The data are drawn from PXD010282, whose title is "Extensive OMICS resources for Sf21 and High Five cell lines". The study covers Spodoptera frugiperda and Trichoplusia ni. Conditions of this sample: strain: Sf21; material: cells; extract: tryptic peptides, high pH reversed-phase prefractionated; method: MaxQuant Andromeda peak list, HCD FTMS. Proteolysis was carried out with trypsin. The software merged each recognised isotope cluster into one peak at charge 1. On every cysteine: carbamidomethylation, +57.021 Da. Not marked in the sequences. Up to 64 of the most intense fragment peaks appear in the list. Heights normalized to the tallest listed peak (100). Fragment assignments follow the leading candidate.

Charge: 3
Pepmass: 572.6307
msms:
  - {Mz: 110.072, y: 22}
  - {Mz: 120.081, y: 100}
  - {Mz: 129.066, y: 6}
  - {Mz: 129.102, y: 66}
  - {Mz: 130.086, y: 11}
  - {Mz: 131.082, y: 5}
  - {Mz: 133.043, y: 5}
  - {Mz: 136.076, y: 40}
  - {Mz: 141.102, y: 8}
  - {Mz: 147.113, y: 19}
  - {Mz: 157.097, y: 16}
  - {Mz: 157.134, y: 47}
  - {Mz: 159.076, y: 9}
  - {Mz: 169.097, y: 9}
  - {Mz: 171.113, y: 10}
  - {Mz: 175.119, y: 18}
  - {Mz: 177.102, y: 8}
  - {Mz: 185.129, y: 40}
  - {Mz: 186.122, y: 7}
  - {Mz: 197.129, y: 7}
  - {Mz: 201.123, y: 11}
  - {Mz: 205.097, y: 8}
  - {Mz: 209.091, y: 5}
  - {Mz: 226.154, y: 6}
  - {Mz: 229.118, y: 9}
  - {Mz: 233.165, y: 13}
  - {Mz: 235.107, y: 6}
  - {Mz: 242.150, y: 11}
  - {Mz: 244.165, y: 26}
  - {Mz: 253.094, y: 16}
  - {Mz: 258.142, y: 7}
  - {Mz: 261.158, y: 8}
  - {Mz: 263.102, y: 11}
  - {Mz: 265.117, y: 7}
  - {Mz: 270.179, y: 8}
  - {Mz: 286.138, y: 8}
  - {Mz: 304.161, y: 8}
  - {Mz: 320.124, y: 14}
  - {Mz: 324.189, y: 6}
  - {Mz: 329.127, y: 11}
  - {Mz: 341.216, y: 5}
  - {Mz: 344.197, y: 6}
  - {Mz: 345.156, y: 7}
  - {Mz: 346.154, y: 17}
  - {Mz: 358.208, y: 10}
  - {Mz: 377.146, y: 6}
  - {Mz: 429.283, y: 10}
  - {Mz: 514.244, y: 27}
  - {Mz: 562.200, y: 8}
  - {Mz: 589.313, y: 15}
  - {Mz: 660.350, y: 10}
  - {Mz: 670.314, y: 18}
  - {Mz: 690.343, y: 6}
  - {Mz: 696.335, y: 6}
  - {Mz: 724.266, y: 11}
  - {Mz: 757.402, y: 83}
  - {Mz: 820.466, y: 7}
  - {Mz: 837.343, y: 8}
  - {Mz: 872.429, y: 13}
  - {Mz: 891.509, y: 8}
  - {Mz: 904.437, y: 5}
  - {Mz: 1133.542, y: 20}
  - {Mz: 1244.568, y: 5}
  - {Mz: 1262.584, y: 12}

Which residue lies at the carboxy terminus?
Lysine, i.e. K.

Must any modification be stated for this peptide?
No modifications to list.

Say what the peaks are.
147.11 -> y1 +K, 244.17 -> y2 +P, 429.28 -> y4 +GK, 589.31 -> y5 +C, 660.35 -> y6 +A, 757.40 -> y7 +P, 872.43 -> y8 +D, 1133.54 -> y11 +GGF, 1262.58 -> y12 +E, 185.13 -> b2 +LA, 129.10 -> y1-H2O, 130.09 -> y1-NH3, 226.15 -> y2-H2O, 1244.57 -> y12-H2O, 157.13 -> a2, 141.10 -> internal PA-CO, 157.10 -> internal GV, 169.10 -> internal PA, 171.11 -> internal IG, 177.10 -> internal GF-CO, 186.12 -> internal GK, 201.12 -> internal VE-CO, 205.10 -> internal GF, 229.12 -> internal VE, 235.11 -> internal FD-CO, 242.15 -> internal AIG, 263.10 -> internal FD, 270.18 -> internal IGV, 286.14 -> internal GVE, 320.12 -> internal GFD, 329.13 -> internal PAC, 341.22 -> internal AIGV, 346.15 -> internal CGK, 377.15 -> internal GGFD, 514.24 -> internal PACGK, 120.08 -> F immonium, 133.04 -> C(cam) immonium

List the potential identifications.
* LAIGVEGGFDPACGKPK [firm, 99%]

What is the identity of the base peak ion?
At m/z 120.081 the ion is F immonium, which denotes the immonium ion of phenylalanine.